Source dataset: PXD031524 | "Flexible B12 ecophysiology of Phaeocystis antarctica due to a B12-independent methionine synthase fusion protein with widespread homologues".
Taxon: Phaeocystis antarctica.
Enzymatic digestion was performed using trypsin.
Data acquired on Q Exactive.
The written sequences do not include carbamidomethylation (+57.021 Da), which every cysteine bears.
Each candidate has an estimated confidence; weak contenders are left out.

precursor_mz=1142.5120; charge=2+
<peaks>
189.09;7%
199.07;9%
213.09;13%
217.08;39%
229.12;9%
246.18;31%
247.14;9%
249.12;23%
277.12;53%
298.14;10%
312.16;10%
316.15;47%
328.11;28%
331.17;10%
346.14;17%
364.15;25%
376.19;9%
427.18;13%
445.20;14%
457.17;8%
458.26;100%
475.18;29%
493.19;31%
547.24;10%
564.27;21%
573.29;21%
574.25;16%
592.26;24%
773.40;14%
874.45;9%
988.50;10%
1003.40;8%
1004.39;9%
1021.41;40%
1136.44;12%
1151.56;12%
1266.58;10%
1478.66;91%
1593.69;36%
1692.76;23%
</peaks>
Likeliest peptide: FESEVVDPDDYNTSLDPDVK
Certainty: secure
Mods: none | Precursor error: +1.2 ppm | Matched intensity: 87% | Source protein: FAD-dependent oxidoreductase domain-containing protein 1 (PANT1444_LOCUS49, A0A7S0DV94) | Protein positions: 324-343 | Taxon: Phaeocystis antarctica | Order taken from the database: F1-E2, P8-D9, S14-L15, P17-D18, V19-K20
Fragment matches:
- y4, 458.26
- y13, 1478.66
- b2, 277.12
- internal SEV, 316.15
- internal ES, 217.08
- y14, 1593.69
- b4, 493.19
- y2, 246.18
- b4-18, 475.18
- internal DPD, 328.11
- b3, 364.15
- b5, 592.26
- a2, 249.12
- y15, 1692.76
- a5, 564.27
- y5, 573.29
- b3-18, 346.14
- b5-18, 574.25
- internal ESEV, 445.20
- y7, 773.40
- internal DP, 213.09
- internal VDPD, 427.18
- y10, 1151.56
- internal SEV-18, 298.14
- y11, 1266.58
- internal VDP, 312.16
- y9, 988.50
- internal ES-18, 199.07
- y8, 874.45
- internal EV, 229.12
- internal TS, 189.09